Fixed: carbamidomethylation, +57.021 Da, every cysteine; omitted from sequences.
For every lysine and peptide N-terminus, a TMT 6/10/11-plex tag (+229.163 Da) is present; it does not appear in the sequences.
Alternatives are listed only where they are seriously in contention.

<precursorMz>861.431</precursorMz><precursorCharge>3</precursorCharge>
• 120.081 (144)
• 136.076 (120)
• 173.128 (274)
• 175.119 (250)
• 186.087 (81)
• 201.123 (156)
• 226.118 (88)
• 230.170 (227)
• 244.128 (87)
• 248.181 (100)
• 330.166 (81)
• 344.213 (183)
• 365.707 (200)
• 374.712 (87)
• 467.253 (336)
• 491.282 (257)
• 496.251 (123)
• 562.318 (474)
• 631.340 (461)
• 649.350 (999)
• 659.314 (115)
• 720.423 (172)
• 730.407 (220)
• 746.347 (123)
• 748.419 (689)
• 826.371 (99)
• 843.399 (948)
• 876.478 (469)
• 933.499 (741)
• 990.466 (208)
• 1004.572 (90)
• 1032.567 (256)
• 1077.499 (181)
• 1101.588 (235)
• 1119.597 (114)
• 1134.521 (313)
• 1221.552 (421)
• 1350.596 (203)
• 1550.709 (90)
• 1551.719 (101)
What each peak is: 175.119: y1 +R | 496.251: y4 +SAY | 659.314: y5 +Y | 746.347: y6 +S | 843.399: y7 +P | 990.466: y8 +F | 1077.499: y9 +S | 1134.521: y10 +G | 1221.552: y11 +S | 1350.596: y12 +E | 1550.709: y14 +SL | 344.213: b1 +N | 491.282: b2 +F | 562.318: b3 +A | 649.350: b4 +S | 748.419: b5 +V | 876.478: b6 +Q | 933.499: b7 +G | 1032.567: b8 +V | 1119.597: b9 +S | 826.371: y7-NH3 | 631.340: b4-H2O | 730.407: b5-H2O | 1101.588: b9-H2O | 720.423: a5 | 1004.572: a8 | 173.128: int SL-CO | 186.087: int QG | 201.123: int SL | 226.118: int GVS-H2O | 244.128: int GVS | 330.166: int SLE | 120.081: F immonium | 136.076: Y immonium | 230.170: whole tag | 1551.719: y14 M+1
Putative peptide: NFASVQGVSLESGSFPSYSAYR
Posterior probability: 0.99
Calculated monoisotopic mass: 2581.2652 Da
Source protein: Collagen alpha-1(XII) chain (COL12A1, Q99715)
Stretches of unproven order: S19-Y21

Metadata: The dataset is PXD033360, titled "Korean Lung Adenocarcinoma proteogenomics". The sample analysed here came from Homo sapiens. Recorded for this sample: material: lung tissue; clinical group: never-smoker lung adenocarcinoma without EGFR or ALK alteration; extract: tryptic peptides, high-pH reversed-phase fraction, global proteome; fraction: 5. The digesting enzyme was trypsin. Acquired on Q Exactive with HCD.